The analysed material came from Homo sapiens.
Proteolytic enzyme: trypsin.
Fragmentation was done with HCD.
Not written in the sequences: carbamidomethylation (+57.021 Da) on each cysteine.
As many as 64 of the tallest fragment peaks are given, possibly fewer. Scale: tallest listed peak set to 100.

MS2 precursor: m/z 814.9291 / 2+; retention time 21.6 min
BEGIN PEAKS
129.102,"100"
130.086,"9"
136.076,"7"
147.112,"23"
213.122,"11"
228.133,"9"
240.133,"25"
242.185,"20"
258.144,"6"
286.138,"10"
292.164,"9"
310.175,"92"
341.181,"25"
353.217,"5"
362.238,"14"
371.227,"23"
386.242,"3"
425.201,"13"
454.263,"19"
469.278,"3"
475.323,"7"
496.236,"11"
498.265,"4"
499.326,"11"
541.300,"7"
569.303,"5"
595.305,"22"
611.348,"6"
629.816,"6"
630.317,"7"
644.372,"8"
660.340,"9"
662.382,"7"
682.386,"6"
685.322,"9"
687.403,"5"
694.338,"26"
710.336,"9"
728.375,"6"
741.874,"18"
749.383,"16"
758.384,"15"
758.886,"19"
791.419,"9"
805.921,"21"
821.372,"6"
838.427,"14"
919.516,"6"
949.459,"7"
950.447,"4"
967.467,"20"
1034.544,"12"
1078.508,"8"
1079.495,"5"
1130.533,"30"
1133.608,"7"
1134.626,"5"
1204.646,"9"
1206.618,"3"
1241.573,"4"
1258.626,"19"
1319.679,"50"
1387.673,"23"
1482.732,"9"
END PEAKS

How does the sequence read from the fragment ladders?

Given a precursor m/z of 814.9291 and a charge of 2+, the neutral mass equals 1627.844 Da.

y ions, from the C-terminus, starting at water plus a proton (19.018):
y1 147.112: +128.094 = K
y2 310.175: +163.063 = Y
y3 425.201: +115.026 = D
y4 496.236: +71.035 = A
y5 595.305: +99.069 = V
y6 710.336: +115.031 = D
y7 838.427: +128.091 = K
y8 967.467: +129.040 = E
y9 1130.533: +163.066 = Y
y10 1258.626: +128.093 = K
y11 1387.673: +129.047 = E
From the last y ion to the whole peptide (MH+): 241.18 = possibly K + L/I (order not shown)

b series from the N-terminal end, starting value H+ (1.007):
b2 242.185: +241.178 = possibly K + L/I (order not shown)
b3 371.227: +129.042 = E
b4 499.326: +128.099 = K
b5 662.382: +163.056 = Y
b6 791.419: +129.037 = E
b7 919.516: +128.097 = K
b8 1034.544: +115.028 = D
b9 1133.608: +99.064 = V
b10 1204.646: +71.038 = A
b11 1319.679: +115.033 = D
b12 1482.732: +163.053 = Y
What is left from the last b ion to MH+ less water: 128.11 = K

Putting the steps together: [241.178]EKYEKDVADYK. This is not a full sequence.

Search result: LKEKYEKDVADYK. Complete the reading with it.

Gap 241.178 -> LK (241.179)
The peptide's calculated mass is 1627.846 Da.

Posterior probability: 0.99
What each peak is: 129.102 is y1-H2O+ | 130.086 is y1-NH3+ | 136.076 is Y immonium | 147.112 is y1+ | 240.133 is internal KE-H2O | 242.185 is b2+ | 258.144 is internal KE | 286.138 is internal DVA | 292.164 is y2-H2O+ | 310.175 is y2+ | 353.217 is b3-H2O+ | 371.227 is b3+ | 425.201 is y3+ | 496.236 is y4+ | 499.326 is b4+ | 595.305 is y5+ | 629.816 is y10++ | 630.317 is y10++ iso1 | 644.372 is b5-H2O+ | 660.340 is b11++ | 662.382 is b5+ | 694.338 is y11++ | 710.336 is y6+ | 741.874 is b12++ | 749.383 is y12-H2O++ | 758.384 is y12++ | 758.886 is y12++ iso1 | 791.419 is b6+ | 805.921 is parent-H2O++ | 838.427 is y7+ | 919.516 is b7+ | 949.459 is y8-H2O+ | 950.447 is y8-NH3+ | 967.467 is y8+ | 1034.544 is b8+ | 1130.533 is y9+ | 1133.608 is b9+ | 1204.646 is b10+ | 1258.626 is y10+ | 1319.679 is b11+ | 1387.673 is y11+ | 1482.732 is b12+